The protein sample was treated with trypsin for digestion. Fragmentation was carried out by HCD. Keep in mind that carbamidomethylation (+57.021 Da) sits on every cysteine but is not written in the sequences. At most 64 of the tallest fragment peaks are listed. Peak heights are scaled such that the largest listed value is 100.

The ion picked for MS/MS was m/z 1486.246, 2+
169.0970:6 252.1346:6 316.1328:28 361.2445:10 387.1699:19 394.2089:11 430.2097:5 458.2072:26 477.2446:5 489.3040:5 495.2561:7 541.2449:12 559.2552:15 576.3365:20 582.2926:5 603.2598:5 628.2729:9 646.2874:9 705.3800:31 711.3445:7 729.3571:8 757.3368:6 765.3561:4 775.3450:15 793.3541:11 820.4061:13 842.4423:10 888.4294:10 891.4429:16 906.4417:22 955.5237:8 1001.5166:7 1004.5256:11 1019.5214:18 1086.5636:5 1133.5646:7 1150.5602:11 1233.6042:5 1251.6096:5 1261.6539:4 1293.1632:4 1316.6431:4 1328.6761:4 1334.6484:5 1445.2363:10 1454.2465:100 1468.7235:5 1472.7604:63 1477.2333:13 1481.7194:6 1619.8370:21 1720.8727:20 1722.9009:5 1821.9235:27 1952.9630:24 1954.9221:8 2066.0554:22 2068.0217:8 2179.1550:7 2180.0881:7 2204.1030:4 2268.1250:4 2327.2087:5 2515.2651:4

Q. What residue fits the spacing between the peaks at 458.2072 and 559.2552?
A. Measured gap 101.0480 versus residue mass 101.0477: a match to threonine (T).

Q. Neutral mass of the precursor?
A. It comes to 2970.477 Da, via (m/z − 1.00728) × 2.

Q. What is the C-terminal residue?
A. Lysine, written K.

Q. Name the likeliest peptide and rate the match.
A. PAM(+15.99)AATSFILMTTFPNKELADESQTLK (99%)

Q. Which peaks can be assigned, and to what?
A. 361.24 [y3+]; 489.30 [y4+]; 576.34 [y5+]; 705.38 [y6+]; 820.41 [y7+]; 891.44 [y8+]; 1004.53 [y9+]; 1133.56 [y10+]; 1261.65 [y11+]; 1472.76 [y13+]; 1619.84 [y14+]; 1720.87 [y15+]; 1821.92 [y16+]; 1952.96 [y17+]; 2066.06 [y18+]; 1293.16 [y23++]; 1328.68 [y24++]; 169.10 [b2+]; 316.13 [b3+]; 387.17 [b4+]; 458.21 [b5+]; 559.26 [b6+]; 646.29 [b7+]; 793.35 [b8+]; 906.44 [b9+]; 1019.52 [b10+]; 1150.56 [b11+]; 1251.61 [b12+]; 252.13 [b3-CH4SO+]; 394.21 [b5-CH4SO+]; 495.26 [b6-CH4SO+]; 541.24 [b6-H2O+]; 582.29 [b7-CH4SO+]; 628.27 [b7-H2O+]; 729.36 [b8-CH4SO+]; 775.35 [b8-H2O+]; 842.44 [b9-CH4SO+]; 888.43 [b9-H2O+]; 955.52 [b10-CH4SO+]; 1001.52 [b10-H2O+]; 1086.56 [b11-CH4SO+]; 1233.60 [b12-H2O+]; 1334.65 [b13-H2O+]; 1481.72 [b14-H2O+]; 430.21 [a5+]; 765.36 [a8+]; 1454.25 [parent-CH4SO++]; 1477.23 [parent-H2O++]

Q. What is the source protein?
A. NSFL1 cofactor p47 (NSFL1C, Q9UNZ2), residues 330 to 356.